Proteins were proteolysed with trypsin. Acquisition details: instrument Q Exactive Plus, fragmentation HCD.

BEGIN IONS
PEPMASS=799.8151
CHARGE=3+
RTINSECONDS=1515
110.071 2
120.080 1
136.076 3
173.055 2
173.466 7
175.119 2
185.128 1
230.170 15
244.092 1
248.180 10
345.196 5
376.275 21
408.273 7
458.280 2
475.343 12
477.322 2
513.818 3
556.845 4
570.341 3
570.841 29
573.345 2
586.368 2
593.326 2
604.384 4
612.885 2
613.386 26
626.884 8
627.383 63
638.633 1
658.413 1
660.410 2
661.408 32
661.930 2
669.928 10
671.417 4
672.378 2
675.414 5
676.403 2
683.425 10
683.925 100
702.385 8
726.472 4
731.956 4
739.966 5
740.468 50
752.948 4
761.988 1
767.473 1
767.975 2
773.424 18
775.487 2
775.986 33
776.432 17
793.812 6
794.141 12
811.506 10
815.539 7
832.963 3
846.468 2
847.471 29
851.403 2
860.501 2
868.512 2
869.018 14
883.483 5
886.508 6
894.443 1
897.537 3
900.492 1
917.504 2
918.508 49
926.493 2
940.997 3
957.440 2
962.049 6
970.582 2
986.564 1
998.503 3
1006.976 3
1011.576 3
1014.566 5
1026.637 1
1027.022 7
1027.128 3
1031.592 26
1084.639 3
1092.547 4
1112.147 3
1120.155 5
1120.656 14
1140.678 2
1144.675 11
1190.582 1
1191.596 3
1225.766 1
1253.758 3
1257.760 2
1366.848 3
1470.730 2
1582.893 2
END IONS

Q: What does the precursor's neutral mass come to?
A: Mass (neutral) 2396.423 Da, computed as (m/z − 1.00728) × 3.

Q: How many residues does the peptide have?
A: Its length is 16 residues.

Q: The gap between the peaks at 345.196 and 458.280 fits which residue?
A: gap=113.084; residue=leucine or isoleucine (L/I); residue mass=113.084

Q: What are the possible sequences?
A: [+229.1629]-DIK[+229.1629]PNNLLIAADGEVK[+229.1629] (99%)

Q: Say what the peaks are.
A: 173.055 is internal-DG; 185.128 is internal-IA; 230.170 is intact tag; 244.092 is internal-ADG; 345.196 is b_1; 376.275 is y_1; 408.273 is b_3++; 458.280 is b_2; 475.343 is y_2; 513.818 is b_5++; 570.841 is b_6++; 604.384 is y_3; 627.383 is b_7++; 661.408 is y_4; 675.414 is b_8-NH3++; 683.925 is b_8++; 731.956 is b_9-NH3++; 740.468 is b_9++; 767.473 is b_10-NH3++; 767.975 is b_10-NH3++ isotope; 775.986 is b_10++; 776.432 is y_5; 793.812 is prec-H2O+++; 794.141 is prec-NH3+++; 811.506 is b_11++; 815.539 is b_3; 847.471 is y_6; 860.501 is b_12-NH3++; 869.018 is b_12++; 897.537 is b_13++; 900.492 is y_7-H2O; 918.508 is y_7; 962.049 is b_14++; 970.582 is y_14++; 1011.576 is b_15++; 1014.566 is y_8-NH3; 1026.637 is b_5; 1027.128 is y_15++; 1031.592 is y_8; 1140.678 is b_6; 1144.675 is y_9; 1225.766 is a_7; 1253.758 is b_7; 1257.760 is y_10; 1366.848 is b_8; 1582.893 is y_13

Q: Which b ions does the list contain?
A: b1, b2, b3, b5, b6, b7, b8, b9, b10, b11, b12, b13, b14 and b15.

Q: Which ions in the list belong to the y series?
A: y1, y2, y3, y4, y5, y6, y7, y8, y9, y10, y13, y14 and y15.

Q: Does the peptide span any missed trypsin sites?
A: The peptide contains none.

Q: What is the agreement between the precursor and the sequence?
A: Calc. m/z 799.8155, error -0.5 ppm.